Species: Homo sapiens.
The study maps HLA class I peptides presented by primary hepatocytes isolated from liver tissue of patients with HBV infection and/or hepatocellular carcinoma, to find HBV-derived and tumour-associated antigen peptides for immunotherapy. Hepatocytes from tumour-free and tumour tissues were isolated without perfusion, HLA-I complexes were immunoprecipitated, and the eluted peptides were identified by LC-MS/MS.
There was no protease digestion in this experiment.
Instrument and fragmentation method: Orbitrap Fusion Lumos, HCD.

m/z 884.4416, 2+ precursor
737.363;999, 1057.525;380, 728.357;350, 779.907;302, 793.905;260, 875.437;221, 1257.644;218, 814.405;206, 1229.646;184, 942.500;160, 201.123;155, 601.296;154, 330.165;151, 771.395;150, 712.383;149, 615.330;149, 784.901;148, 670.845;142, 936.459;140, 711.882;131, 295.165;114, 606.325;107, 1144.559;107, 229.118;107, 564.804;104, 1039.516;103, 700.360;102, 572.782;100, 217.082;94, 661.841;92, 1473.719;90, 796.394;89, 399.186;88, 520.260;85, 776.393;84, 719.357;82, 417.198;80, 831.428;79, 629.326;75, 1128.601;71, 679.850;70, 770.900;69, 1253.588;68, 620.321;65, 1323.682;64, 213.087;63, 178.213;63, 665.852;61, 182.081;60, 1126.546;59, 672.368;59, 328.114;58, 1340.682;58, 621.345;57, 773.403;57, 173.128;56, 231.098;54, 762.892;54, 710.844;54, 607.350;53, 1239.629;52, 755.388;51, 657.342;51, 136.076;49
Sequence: ETDVRVNKDSLTDLY [99%]
PTMs: none; Elemental formula: C75H122N20O29; Precursor error: -0.0 ppm; Bonds covered: 13 of 14; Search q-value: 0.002; Precursor neutral mass: 1766.869 Da; Order not shown by the fragments: E1-T2
Assigned peaks: b(13)^2 = 737.363; b(9) = 1057.525; b(13)-H2O^2 = 728.357; b(14)^2 = 793.905; precursor-H2O^2 = 875.437; b(11) = 1257.644; b(7) = 814.405; a(11) = 1229.646; b(8) = 942.500; int(SL) = 201.123; b(5) = 601.296; int(LTD) = 330.165; y(12)^2 M+1 = 712.383; b(14)-H2O^2 = 784.901; b(12)-H2O^2 = 670.845; y(8)-H2O = 936.459; y(12)^2 = 711.882; y(2) = 295.165; b(10) = 1144.559; int(DL) = 229.118; b(9)-H2O = 1039.516; b(6) = 700.360; b(10)^2 = 572.782; int(TD) = 217.082; b(13) = 1473.719; b(7)-H2O = 796.394; b(9)-H2O^2 = 520.260; int(DSLT) = 417.198; b(11)^2 = 629.326; b(12)^2 = 679.850; b(11)-H2O^2 = 620.321; y(11) = 1323.682; b(2)-H2O = 213.087; y(1) = 182.081; b(10)-H2O = 1126.546; a(6) = 672.368; b(3)-H2O = 328.114; b(12)-H2O = 1340.682; int(SL-CO) = 173.128; b(2) = 231.098; b(11)-H2O = 1239.629; imm(Y) = 136.076